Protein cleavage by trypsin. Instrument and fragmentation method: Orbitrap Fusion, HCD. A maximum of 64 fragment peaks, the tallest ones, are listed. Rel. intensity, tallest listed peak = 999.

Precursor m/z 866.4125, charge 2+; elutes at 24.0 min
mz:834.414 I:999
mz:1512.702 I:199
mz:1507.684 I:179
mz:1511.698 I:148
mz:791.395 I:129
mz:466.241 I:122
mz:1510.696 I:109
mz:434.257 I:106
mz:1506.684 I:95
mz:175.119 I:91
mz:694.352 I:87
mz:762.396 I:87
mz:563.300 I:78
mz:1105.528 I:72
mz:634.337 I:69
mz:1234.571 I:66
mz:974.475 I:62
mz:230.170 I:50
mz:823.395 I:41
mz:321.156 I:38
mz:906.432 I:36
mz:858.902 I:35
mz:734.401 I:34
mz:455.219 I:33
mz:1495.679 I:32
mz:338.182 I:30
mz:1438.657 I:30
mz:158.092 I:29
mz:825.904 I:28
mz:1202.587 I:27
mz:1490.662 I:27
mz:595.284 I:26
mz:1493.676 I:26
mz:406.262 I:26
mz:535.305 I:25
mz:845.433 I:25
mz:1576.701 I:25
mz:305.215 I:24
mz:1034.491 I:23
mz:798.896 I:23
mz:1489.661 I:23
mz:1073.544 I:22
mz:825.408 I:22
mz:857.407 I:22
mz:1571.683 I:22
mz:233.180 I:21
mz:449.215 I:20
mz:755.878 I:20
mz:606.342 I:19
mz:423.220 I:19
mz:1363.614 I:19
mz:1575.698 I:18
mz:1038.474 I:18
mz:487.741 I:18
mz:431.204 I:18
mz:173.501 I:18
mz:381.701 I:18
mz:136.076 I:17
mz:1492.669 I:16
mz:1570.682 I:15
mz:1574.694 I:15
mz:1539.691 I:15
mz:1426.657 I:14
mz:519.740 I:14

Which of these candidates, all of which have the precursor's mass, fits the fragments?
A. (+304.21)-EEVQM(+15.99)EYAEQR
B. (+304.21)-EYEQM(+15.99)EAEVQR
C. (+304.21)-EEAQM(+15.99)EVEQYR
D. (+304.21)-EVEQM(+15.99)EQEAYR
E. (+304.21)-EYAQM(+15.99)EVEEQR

Candidate C. The b and y ions that match come to 3 for A, 2 for B, 11 for C, 3 for D and 2 for E.

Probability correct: 99%
Peak annotations:
imm(Y): 136.08
y1-NH3: 158.09
y1: 175.12
whole tag: 305.22
y2-NH3: 321.16
y2: 338.18
a1: 406.26
b1: 434.26
y3-NH3: 449.22
y3: 466.24
a2: 535.31
b2: 563.30
y4: 595.28
a3: 606.34
b3: 634.34
y5: 694.35
a4: 734.40
b4: 762.40
y6: 823.40
precursor-CH4SO²⁺: 834.41
b5-CH4SO: 845.43
precursor-H2O²⁺: 857.41
y7-CH4SO: 906.43
b6-CH4SO: 974.48
y8-CH4SO: 1034.49
b6: 1038.47
b7-CH4SO: 1073.54
y9-CH4SO: 1105.53
b8-CH4SO: 1202.59
y10-CH4SO: 1234.57
b10-H2O: 1539.69